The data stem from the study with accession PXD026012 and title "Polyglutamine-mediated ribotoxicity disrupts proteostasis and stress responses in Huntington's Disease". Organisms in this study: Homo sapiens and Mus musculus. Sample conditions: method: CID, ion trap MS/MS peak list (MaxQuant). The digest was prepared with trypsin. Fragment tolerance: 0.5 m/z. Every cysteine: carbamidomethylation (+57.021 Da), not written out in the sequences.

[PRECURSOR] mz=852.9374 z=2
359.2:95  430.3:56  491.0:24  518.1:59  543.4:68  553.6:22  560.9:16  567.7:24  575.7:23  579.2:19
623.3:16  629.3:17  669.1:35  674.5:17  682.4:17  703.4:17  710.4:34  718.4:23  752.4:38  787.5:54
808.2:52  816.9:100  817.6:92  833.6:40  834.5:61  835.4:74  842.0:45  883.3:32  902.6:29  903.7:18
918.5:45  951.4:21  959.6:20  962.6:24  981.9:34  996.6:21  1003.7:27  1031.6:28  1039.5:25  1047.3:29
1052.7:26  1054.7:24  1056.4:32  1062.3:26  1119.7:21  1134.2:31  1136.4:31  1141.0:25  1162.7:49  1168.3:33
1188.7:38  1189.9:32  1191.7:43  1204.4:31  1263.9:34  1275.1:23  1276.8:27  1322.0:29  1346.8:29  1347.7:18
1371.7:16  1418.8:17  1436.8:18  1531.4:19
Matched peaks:
mz,ion
359.2,y3
430.3,y4
543.4,y5
674.5,y6
718.4,y13^2
787.5,y7
902.6,y8
903.7,y8+i
918.5,b8
1003.7,y9
1031.6,b9
1162.7,b10
1346.8,b12
1347.7,b12+i
1418.8,y13-NH3
Call: (+43.01)-LLDMGETDLMLAALR
ID confidence: 80%
Competing matches: none
Observed mass: 1703.860 Da